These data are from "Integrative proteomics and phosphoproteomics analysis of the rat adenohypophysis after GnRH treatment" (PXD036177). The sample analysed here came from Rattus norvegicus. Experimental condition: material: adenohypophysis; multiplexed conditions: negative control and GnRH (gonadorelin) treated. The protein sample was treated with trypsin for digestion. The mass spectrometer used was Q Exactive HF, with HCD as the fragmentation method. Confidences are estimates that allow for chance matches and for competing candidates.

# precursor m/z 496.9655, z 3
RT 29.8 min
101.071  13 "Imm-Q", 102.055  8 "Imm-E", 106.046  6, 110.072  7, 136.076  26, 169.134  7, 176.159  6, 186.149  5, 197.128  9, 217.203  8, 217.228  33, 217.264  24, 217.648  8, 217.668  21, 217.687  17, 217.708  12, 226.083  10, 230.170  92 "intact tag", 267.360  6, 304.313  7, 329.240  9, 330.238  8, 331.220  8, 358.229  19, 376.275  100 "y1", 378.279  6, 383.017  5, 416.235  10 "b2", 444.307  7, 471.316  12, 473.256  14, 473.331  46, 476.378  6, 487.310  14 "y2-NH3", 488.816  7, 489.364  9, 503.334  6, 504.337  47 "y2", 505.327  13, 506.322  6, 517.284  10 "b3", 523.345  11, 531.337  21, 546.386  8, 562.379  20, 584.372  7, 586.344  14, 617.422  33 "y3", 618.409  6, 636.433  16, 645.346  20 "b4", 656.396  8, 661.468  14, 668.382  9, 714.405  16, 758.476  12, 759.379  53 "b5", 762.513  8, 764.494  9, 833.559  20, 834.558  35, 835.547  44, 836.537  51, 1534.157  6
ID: [+229.1629]-GETQNILQK[+229.1629]
Estimated probability: 0.99
PTMs: a TMT 6/10/11-plex tag on the N-terminus and a TMT 6/10/11-plex tag on K9
Share of listed intensity explained: 35%
Bond coverage: 7 of 8
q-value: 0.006
Species: Rattus norvegicus
Precursor neutral mass: 1487.875 Da
Order not shown by the fragments: G1-E2